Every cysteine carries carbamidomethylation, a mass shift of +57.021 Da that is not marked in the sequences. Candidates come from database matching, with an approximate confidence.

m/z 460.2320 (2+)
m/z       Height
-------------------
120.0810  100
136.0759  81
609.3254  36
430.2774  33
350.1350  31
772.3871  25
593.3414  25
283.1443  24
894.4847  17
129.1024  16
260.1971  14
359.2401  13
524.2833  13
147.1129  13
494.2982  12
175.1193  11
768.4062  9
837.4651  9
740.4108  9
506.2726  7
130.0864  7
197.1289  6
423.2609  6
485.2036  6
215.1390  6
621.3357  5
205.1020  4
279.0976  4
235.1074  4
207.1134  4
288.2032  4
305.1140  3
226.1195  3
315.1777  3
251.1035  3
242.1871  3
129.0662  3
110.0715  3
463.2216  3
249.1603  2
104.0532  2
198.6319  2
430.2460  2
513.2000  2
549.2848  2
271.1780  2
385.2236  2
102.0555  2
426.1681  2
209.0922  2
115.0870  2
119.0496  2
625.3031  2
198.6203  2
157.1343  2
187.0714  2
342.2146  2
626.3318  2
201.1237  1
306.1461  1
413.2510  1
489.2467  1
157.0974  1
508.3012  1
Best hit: FYDAYLK
Posterior probability: 99%
Lower-ranked matches: nothing close
Modified residues: none; Formula: C46H62N8O12; Error: +0.8 ppm; Intensity explained: 63%; Peptide ends: one end was not made by the enzyme
Assigned peaks: {"imm(F)": 120.0810, "y1-H2O": 129.1024, "y1-NH3": 130.0864, "imm(Y)": 136.0759, "y1": 147.1129, "internal-DA": 187.0714, "internal-AY-CO": 207.1134, "internal-AY": 235.1074, "y2-H2O": 242.1871, "internal-YD-CO": 251.1035, "y2": 260.1971, "internal-YD": 279.0976, "a2": 283.1443, "internal-YDA": 350.1350, "y3": 423.2609, "b3": 426.1681, "internal-DAYL": 463.2216, "y4": 494.2982, "internal-YDAY": 513.2000, "y5": 609.3254, "y6": 772.3871}

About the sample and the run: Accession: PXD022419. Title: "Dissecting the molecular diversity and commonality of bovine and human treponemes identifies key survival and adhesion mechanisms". Recorded for this sample: organism: Treponema phagedenis; material: cell pellet. Peptides were produced with trypsin as the protease. The peptides were measured on Q Exactive.